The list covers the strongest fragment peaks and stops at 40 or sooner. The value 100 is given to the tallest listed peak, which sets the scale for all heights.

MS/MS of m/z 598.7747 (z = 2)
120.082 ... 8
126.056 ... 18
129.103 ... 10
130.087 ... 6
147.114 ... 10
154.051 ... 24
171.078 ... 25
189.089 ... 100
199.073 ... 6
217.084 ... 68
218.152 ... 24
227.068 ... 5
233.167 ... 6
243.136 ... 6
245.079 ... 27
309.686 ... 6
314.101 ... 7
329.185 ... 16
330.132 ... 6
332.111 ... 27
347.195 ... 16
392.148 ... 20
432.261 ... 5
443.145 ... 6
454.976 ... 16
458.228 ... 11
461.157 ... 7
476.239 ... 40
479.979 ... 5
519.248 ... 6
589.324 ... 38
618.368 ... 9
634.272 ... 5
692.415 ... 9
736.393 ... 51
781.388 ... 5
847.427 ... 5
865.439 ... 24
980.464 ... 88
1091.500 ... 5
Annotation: 189.089 (a2); 980.464 (y8); 217.084 (b2); 736.393 (y6); 476.239 (y4); 589.324 (y5); 245.079 (ED internal); 332.111 (b3); 865.439 (y7); 218.152 (y2); 392.148 (DEF internal); 329.185 (y3-H2O); 347.195 (y3); 458.228 (y4-H2O); 129.103 (y1-H2O); 147.114 (y1); 120.082 (imm(F)); 461.157 (b4); 314.101 (b3-H2O); 243.136 (IE internal); 199.073 (b2-H2O); 330.132 (EEA internal); 130.087 (y1-NH3); 443.145 (b4-H2O); 519.248 (EFIE internal); 847.427 (y7-H2O); 227.068 (ED-H2O internal); 1091.500 (y9-H2O)
Candidate peptides:
1. SEDEFIEEAK (0.99)
Elemental formula: C51H77N11O22
Monoisotopic mass: 1195.5245 Da
Precursor mass error: +8.7 ppm
Intensity explained: 83%
From protein: Tyrosine-protein kinase BTK (BTK, Q06187)
Organism: Homo sapiens

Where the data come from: Species: Homo sapiens. Tandem mass spectra were obtained by HCD.